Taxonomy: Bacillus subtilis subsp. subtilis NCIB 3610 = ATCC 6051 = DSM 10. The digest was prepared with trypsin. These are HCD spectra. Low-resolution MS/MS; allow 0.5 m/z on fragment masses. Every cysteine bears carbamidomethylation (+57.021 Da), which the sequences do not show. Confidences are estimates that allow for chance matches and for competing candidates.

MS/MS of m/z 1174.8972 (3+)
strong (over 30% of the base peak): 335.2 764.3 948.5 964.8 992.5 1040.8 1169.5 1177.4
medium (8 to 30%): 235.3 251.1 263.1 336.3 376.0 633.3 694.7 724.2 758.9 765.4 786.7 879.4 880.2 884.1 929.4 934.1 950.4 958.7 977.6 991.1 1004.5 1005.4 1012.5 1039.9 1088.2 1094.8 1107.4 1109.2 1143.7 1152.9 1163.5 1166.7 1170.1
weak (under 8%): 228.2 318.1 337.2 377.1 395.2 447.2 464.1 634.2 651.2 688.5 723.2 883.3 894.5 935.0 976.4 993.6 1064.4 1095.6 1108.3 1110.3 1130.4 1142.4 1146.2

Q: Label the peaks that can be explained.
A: 335.2 [y(2) +CR] | 651.2 [y(5) +NSD] | 764.3 [y(6) +L] | 879.4 [y(7) +D] | 992.5 [y(8) +L] | 1107.4 [y(9) +D] | 883.3 [y(15)^2+] | 976.4 [y(16)^2+ +W] | 1012.5 [y(17)^2+ +A] | 263.1 [b(2) +VY] | 447.2 [b(4) +LA] | 633.3 [b(6) +AD] | 786.7 [b(15)^2+] | 1004.5 [b(18)^2+ +WHL] | 1039.9 [b(19)^2+ +A] | 318.1 [y(2)-NH3] | 765.4 [y(6) isotope] | 993.6 [y(8) isotope] | 1108.3 [y(9) isotope]

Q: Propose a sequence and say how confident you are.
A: VYLAADPDREGEAIAWHLAHSLDLDLNSDCR
Chance of being right: 99%
Runners-up: none close

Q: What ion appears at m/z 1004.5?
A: m/z 1004.5 corresponds to b(18)^2+, i.e. the first 18 residues (VYLAADPDREGEAIAWHL), charge 2+.

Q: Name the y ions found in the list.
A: y2, y5, y6, y7, y8, y9, y15, y16 and y17.

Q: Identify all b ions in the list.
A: b2, b4, b6, b15, b18 and b19.